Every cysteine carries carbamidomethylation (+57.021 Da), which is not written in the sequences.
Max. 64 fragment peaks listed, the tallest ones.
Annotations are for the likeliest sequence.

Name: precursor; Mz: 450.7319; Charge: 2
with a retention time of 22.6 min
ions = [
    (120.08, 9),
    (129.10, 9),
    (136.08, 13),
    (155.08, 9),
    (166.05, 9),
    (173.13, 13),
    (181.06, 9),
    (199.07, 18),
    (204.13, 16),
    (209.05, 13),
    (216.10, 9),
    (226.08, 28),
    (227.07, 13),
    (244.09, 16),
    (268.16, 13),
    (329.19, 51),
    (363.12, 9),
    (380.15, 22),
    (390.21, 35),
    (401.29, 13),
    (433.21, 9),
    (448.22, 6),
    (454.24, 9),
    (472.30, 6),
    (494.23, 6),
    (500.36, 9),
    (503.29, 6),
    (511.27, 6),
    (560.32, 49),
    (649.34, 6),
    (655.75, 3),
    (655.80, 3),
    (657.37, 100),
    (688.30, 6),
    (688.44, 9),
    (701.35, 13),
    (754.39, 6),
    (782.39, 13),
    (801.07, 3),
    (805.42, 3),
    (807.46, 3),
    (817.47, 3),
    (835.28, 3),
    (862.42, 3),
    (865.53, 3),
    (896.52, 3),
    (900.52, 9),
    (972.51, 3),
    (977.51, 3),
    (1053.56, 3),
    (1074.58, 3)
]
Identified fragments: 204.13 (y2 +GK), 390.21 (y3 +W), 503.29 (y4 +I), 560.32 (y5 +G), 657.37 (y6 +P), 329.19 (y6++), 244.09 (b2 +EN), 754.39 (y7-NH3), 226.08 (b2-H2O), 227.07 (b2-NH3), 380.15 (b4-H2O), 216.10 (a2), 268.16 (int PGI), 454.24 (int PGIW), 511.27 (int PGIWG)
Best hit: ENPGIWGK
ID confidence: 0.99
Precursor error: -1.0 ppm | Matched intensity: 60% | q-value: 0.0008 | Organism: Cicer arietinum | Observed mass: 899.449 Da | Order not shown by the fragments: E1-N2, G7-K8

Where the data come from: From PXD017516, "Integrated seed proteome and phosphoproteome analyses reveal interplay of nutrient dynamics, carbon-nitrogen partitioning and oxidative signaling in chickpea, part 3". Taxonomy: Cicer arietinum. For digestion, trypsin was used. Instrument of acquisition: TripleTOF 6600.